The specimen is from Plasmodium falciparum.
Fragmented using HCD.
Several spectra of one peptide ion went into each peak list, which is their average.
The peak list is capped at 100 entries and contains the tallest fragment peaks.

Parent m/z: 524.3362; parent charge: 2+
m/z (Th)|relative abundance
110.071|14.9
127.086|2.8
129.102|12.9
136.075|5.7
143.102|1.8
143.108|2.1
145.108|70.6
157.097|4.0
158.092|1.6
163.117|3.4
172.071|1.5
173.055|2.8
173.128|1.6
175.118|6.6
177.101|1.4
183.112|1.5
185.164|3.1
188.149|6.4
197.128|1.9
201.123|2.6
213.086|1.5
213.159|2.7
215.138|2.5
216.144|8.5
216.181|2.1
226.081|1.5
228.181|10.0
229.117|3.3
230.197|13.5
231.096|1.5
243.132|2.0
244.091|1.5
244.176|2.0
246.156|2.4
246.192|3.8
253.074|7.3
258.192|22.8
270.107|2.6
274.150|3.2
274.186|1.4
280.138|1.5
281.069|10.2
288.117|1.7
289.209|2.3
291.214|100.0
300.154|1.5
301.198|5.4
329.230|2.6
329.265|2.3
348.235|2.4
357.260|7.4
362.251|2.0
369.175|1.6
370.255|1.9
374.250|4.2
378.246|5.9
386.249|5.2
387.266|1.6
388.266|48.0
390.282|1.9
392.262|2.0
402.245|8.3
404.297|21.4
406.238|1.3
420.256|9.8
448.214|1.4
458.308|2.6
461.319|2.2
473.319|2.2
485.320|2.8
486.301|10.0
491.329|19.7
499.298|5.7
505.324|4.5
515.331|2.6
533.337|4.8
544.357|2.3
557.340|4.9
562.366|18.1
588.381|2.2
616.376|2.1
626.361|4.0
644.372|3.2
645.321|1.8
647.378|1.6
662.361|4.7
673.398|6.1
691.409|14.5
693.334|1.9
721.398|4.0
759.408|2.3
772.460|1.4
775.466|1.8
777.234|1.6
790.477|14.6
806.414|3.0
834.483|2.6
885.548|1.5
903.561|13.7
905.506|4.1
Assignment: [+144.1021]-LVEASLK[+144.1021]
Estimated confidence: confident, 99%
Molecular formula: C42[13C]6H86N10[15N]2O13
Intensity explained: 54%
Bond coverage: 6 of 6
Order not fixed by the main ion series: none
Peak assignments: y1 (291.21) | y2 (404.30) | y3 (491.33) | y4 (562.37) | y5 (691.41) | y6 (790.48) | b1 (258.19) | b2 (357.26) | b3 (486.30) | b4 (557.34) | b5 (644.37) | y1-NH3 (274.19) | y3-H2O (473.32) | y4-H2O (544.36) | y5-H2O (673.40) | y6-H2O (772.46) | b5-H2O (626.36) | a1 (230.20) | a2 (329.27) | a3 (458.31) | a5 (616.38) | precursor-H2O 2+ (515.33) | int. SL-CO (173.13) | int. SL-H2O (183.11) | int. SL (201.12) | int. VE (229.12) | int. EAS-H2O (270.11) | int. EAS (288.12) | int. VEA (300.15) | intact tag (145.11)